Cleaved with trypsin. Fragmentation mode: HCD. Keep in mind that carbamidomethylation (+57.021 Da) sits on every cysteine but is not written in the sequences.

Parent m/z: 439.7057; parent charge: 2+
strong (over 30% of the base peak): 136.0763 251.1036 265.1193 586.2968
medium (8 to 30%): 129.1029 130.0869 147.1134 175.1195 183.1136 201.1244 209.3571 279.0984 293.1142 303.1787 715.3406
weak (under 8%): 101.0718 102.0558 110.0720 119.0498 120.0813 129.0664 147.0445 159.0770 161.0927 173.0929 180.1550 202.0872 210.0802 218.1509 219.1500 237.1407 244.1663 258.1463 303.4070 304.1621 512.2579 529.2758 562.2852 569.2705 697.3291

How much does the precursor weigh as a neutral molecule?
877.397 Da = 2 × (m/z − 1.00728).

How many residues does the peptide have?
The peptide is 7 residues long.

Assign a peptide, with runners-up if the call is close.
YEGPEQR - secure, 99%

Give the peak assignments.
175.1195 y(1), 303.1787 y(2), 529.2758 y(4), 586.2968 y(5), 715.3406 y(6), 293.1142 b(2), 569.2705 y(5)-NH3, 697.3291 y(6)-H2O, 265.1193 a(2), 101.0718 imm. Q, 102.0558 imm. E, 136.0763 imm. Y

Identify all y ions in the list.
y1, y2, y4, y5 and y6.